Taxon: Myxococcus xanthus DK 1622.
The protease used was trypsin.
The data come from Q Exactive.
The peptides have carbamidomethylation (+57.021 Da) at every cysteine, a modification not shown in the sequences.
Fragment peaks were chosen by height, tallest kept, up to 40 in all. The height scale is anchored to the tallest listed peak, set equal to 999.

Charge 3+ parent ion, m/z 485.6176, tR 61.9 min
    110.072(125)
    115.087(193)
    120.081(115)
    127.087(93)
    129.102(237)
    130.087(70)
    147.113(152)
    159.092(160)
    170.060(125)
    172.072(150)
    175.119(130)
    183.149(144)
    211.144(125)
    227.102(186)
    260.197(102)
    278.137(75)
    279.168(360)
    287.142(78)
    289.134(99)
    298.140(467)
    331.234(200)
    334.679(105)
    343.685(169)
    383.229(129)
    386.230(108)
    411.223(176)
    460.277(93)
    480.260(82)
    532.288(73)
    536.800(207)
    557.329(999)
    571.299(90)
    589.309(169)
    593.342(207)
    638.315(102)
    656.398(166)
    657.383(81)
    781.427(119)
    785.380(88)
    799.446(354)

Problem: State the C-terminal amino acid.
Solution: K (lysine).

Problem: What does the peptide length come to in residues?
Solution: 14 residues in total.

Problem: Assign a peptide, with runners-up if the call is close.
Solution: {"GPPHSLPLVPEALK": 0.99}

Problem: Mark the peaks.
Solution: 557.329 -> y5 | 298.140 -> internal PEA | 279.168 -> y5^2+ | 799.446 -> b8 | 129.102 -> y1-H2O | 331.234 -> y3 | 227.102 -> internal PE | 411.223 -> internal PEAL | 343.685 -> b7^2+ | 589.309 -> b6 | 656.398 -> y6 | 147.113 -> y1 | 183.149 -> internal LP-CO | 211.144 -> internal LP | 110.072 -> Imm-H | 334.679 -> b7-H2O^2+ | 260.197 -> y2 | 460.277 -> y4 | 127.087 -> a2 | 571.299 -> b6-H2O | 532.288 -> internal PPHSL | 130.087 -> y1-NH3